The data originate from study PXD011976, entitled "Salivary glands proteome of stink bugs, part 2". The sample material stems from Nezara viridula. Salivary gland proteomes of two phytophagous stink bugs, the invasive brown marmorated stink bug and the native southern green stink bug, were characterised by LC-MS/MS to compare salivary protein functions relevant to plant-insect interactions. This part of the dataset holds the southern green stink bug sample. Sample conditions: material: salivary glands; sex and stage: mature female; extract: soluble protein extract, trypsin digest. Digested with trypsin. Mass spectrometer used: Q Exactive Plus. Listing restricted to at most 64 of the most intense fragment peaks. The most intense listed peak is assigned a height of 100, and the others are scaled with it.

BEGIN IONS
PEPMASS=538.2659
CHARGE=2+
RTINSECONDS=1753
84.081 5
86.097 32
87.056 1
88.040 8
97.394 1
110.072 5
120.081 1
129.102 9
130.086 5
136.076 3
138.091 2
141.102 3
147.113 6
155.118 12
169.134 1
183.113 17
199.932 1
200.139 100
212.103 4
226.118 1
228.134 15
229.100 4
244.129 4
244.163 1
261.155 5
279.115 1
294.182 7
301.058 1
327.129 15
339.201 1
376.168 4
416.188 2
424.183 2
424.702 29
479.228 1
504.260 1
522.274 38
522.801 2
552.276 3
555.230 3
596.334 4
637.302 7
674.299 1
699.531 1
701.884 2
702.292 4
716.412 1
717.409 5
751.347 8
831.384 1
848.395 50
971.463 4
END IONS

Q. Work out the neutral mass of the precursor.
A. (m/z − 1.00728) × 2 = 1074.517 Da.

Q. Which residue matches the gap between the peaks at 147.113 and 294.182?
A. It works out to 147.069, which fits phenylalanine (F) (residue mass 147.068).

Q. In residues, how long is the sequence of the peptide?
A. 9 residues long.

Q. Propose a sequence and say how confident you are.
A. NLPNDPMFK, confident

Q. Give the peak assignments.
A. 200.139 a2 | 848.395 y7 | 522.274 y4 | 86.097 imm. L/I | 424.702 y7^2+ | 228.134 b2 | 327.129 int. PND | 129.102 y1-H2O | 751.347 y6 | 88.040 imm. D | 294.182 y2 | 637.302 y5 | 147.113 y1 | 84.081 imm. K-NH3 | 130.086 y1-NH3 | 212.103 int. PN | 376.168 int. PMF | 702.292 int. PNDPMF | 229.100 int. PM | 416.188 y7-NH3^2+ | 424.183 int. PNDP | 279.115 int. MF | 120.081 imm. F | 87.056 a1 | 504.260 y4-H2O

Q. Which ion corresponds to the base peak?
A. You are looking at a2 at m/z 200.139, which corresponds to the first 2 residues (NL), charge 1+, minus CO.

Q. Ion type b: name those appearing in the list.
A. b2.